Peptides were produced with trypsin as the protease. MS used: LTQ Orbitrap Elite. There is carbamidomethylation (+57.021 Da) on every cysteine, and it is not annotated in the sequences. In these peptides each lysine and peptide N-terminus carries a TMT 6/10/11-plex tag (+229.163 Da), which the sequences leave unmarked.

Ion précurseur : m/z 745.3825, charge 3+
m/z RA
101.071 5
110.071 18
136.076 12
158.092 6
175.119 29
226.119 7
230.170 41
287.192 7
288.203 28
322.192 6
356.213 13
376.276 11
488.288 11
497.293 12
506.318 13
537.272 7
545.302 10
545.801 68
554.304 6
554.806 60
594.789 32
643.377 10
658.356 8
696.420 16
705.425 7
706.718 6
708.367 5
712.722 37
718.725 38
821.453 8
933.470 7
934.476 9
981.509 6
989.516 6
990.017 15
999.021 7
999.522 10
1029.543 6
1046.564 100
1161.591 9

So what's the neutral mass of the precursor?
By the relation M = (m/z − 1.00728) × 3, M is 2233.126 Da.

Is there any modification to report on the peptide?
Yes, it has phosphorylation on S2.

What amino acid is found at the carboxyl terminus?
That is arginine (R).

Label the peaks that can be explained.
175.119: y1
288.203: y2
545.302: y4
708.367: y5
821.453: y6
1046.564: y8
1161.591: y9
287.192: b1
537.272: b5++
594.789: b6++
158.092: y1-NH3
1029.543: y8-NH3
356.213: b2-H3PO4
488.288: b5-H3PO4++
545.801: b6-H3PO4++
658.356: b8-H3PO4++
712.722: p-H3PO4+++
226.119: int. PQ
101.071: Imm-Q
136.076: Imm-Y
230.170: tag ion

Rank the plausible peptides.
1) GS[Phospho]FKDDPQLYQEIR - near certain, 99%